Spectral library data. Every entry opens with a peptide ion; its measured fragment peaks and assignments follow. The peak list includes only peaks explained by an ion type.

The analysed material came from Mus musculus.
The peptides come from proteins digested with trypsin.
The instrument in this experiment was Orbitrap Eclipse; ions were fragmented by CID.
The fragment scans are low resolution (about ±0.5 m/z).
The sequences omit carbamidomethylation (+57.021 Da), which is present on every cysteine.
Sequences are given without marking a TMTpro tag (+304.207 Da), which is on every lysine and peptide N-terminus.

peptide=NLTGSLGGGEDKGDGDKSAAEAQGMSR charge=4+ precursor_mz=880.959
649.28/0.125 "y6+"
720.52/0.437 "y11++"
739.51/0.322 "y16+++"
777.30/0.128 "b5+"
778.30/0.177 "y7+"
806.48/1.000 "y13++"
849.22/0.161 "y8+"
869.61/0.096 "b12++"
920.39/0.072 "y9+"
955.49/0.797 "b14++"
958.28/0.189 "b21+++"
1041.64/0.551 "b16++"
1116.48/0.288 "b26+++"
1166.28/0.073 "y17++"
1305.62/0.295 "b11+"
1306.50/0.080 "b11+ iso1"
Confidence in the match: 0.99

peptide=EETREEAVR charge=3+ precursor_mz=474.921
175.13/0.044 "y1+"
345.32/0.045 "y3+"
410.85/0.034 "b4++"
430.91/1.000 "y7++"
434.36/0.071 "b1+"
469.01/0.023 "p-H2O+++"
495.39/0.066 "y8++"
539.90/0.054 "b6++"
563.38/0.421 "b2+"
575.43/0.085 "b7++"
625.02/0.229 "b8++"
Confidence in the match: 0.95

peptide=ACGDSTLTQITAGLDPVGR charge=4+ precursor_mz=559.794
357.46/0.165 "y7++"
376.15/0.081 "b1+"
428.41/1.000 "y4+"
429.43/0.162 "y4+ iso1"
443.38/0.162 "y9++"
505.47/0.382 "b7++"
543.33/0.816 "y5+"
614.59/0.760 "y12++"
656.42/0.117 "y6+"
671.06/0.405 "y13++"
713.41/0.455 "y7+"
714.43/0.209 "y7+ iso1"
718.08/0.157 "b11-H2O++"
721.30/0.081 "y14++"
726.97/0.232 "b11++"
765.10/0.201 "y15++"
782.19/0.838 "b13-H2O++"
784.52/0.180 "y8+"
791.21/0.674 "b13++"
847.80/0.120 "b14++"
885.55/0.094 "y9+"
896.29/0.166 "b6+ or b15-H2O++"
Confidence in the match: 0.99

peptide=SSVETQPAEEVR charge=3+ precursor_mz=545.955
274.28/0.030 "y2+"
350.77/0.394 "y6++"
354.29/0.058 "b4++"
403.34/0.030 "y3+"
404.78/0.425 "b5++"
414.85/0.037 "y7++"
459.92/0.519 "b6-H2O++"
465.35/0.103 "y8++"
468.86/0.268 "b6++"
517.40/0.026 "b7++"
578.47/0.124 "b3+"
603.43/0.044 "y5+"
672.99/0.035 "b10-H2O++"
700.39/1.000 "y6+"
701.39/0.221 "y6+ iso1"
707.40/0.344 "b4+"
708.48/0.035 "b4+ iso1"
731.44/0.052 "b11++"
808.38/0.038 "b5+"
828.46/0.047 "y7+"
918.50/0.024 "b6-H2O+"
929.42/0.020 "y8+"
936.52/0.208 "b6+"
937.51/0.028 "b6+ iso1"
Confidence in the match: 0.99

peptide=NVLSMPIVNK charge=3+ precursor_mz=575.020
332.83/0.116 "y3++"
416.39/0.238 "b5-H2O++"
425.45/0.132 "b5++"
438.06/1.000 "y5++"
451.42/0.221 "y1+"
452.42/0.050 "y1+ iso1"
473.74/0.209 "b6++"
503.61/0.099 "y6++"
518.44/0.027 "b2+"
530.66/0.452 "b7++"
565.56/0.754 "y2+"
631.48/0.078 "b3+"
632.45/0.035 "b3+ iso1"
637.30/0.101 "b9++"
647.45/0.032 "y3-NH3+"
664.41/0.215 "y3+"
665.45/0.102 "y3+ iso1"
700.44/0.123 "b4-H2O+"
718.48/0.103 "b4+"
719.49/0.057 "b4+ iso1"
777.52/0.046 "y4+"
778.65/0.023 "y4+ iso1"
831.51/0.048 "b5-H2O+"
849.55/0.703 "b5+"
857.60/0.025 "y5-NH3+"
874.65/0.108 "y5+"
1059.61/0.094 "b7+"
1060.60/0.069 "b7+ iso1"
Confidence in the match: 0.99